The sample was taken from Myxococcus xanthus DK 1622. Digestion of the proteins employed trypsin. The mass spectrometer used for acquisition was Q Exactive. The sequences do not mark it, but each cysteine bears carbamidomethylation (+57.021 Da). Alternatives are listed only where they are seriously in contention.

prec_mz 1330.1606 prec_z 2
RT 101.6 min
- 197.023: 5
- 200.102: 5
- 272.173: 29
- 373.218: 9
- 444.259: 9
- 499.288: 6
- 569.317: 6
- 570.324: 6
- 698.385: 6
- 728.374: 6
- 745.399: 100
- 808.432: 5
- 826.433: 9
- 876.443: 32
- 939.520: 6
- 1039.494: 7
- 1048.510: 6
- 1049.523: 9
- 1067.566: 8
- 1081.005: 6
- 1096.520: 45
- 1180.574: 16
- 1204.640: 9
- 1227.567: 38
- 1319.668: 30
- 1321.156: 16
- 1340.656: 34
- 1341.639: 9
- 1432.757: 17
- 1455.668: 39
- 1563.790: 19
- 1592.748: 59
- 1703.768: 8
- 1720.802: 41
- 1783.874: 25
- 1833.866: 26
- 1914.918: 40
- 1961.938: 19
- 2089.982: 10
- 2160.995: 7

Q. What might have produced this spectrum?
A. LSVAQAQQLQHDIMGYMPGFATPR [very strong, 99%]

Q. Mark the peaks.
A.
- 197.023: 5 n/a
- 200.102: 5 int. AQ
- 272.173: 29 y2
- 373.218: 9 y3
- 444.259: 9 y4
- 499.288: 6 b5
- 569.317: 6 n/a
- 570.324: 6 b6
- 698.385: 6 b7
- 728.374: 6 y7-NH3
- 745.399: 100 y7
- 808.432: 5 b8-H2O
- 826.433: 9 b8
- 876.443: 32 y8
- 939.520: 6 b9
- 1039.494: 7 y9
- 1048.510: 6 n/a
- 1049.523: 9 n/a
- 1067.566: 8 b10
- 1081.005: 6 y19²⁺
- 1096.520: 45 y10
- 1180.574: 16 y21²⁺
- 1204.640: 9 b11
- 1227.567: 38 y11
- 1319.668: 30 b12
- 1321.156: 16 p-H2O²⁺
- 1340.656: 34 y12
- 1341.639: 9 n/a
- 1432.757: 17 b13
- 1455.668: 39 y13
- 1563.790: 19 b14
- 1592.748: 59 y14
- 1703.768: 8 y15-NH3
- 1720.802: 41 y15
- 1783.874: 25 b16
- 1833.866: 26 y16
- 1914.918: 40 b17
- 1961.938: 19 y17
- 2089.982: 10 y18
- 2160.995: 7 y19